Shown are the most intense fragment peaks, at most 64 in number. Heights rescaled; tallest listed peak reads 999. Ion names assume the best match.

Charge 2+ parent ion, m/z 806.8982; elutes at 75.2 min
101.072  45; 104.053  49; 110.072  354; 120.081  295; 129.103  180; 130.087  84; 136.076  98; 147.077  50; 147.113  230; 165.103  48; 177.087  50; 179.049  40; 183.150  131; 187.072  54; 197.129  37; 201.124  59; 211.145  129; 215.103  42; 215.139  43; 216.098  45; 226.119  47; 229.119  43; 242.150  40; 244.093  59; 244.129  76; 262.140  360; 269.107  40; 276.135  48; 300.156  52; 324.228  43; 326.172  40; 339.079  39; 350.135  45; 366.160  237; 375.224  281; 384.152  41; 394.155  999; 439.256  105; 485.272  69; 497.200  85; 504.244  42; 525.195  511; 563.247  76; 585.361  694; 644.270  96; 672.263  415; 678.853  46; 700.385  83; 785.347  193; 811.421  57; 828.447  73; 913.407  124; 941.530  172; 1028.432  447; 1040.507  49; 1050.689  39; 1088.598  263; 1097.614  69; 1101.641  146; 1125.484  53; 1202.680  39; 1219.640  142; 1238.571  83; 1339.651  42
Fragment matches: Imm-Q 101.072, Imm-M 104.053, Imm-H 110.072, Imm-F 120.081, y1-H2O 129.103, y1-NH3 130.087, y1 147.113, int(PI-CO) 183.150, int(ID-CO) 201.124, int(PI) 211.145, int(QD-CO) 216.098, int(ID) 229.119, int(LQ) 242.150, int(QD) 244.093, y2-H2O 244.129, y2 262.140, int(HM) 269.107, int(PII) 324.228, int(DPI) 326.172, a3 366.160, y3 375.224, b3 394.155, int(DPII) 439.256, a4 497.200, int(FLQD) 504.244, b4 525.195, b9^2 563.247, y5 585.361, a5 644.270, b5 672.263, y11^2 678.853, y6 700.385, b6 785.347, y7-NH3 811.421, y7 828.447, b7 913.407, y8 941.530, b8 1028.432, y9 1088.598, b9 1125.484, y10 1219.640, b10 1238.571
Rank 1: C[Pyro-carbamidomethyl]LHMFLQDPIIDK
Certainty: 0.75
Competing matches: anything else (confidence 0.25)
Observed mass: 1611.782 Da

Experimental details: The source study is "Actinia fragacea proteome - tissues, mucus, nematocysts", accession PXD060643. Sample from Actinia fragacea. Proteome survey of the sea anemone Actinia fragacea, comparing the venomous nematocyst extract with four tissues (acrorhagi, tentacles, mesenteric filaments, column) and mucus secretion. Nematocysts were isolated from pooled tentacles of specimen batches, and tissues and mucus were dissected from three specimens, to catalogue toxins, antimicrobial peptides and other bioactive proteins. Sample conditions: extract: SDT buffer protein extract, trypsin digest. Enzyme: trypsin. Instrument: Q Exactive HF; fragmentation: HCD.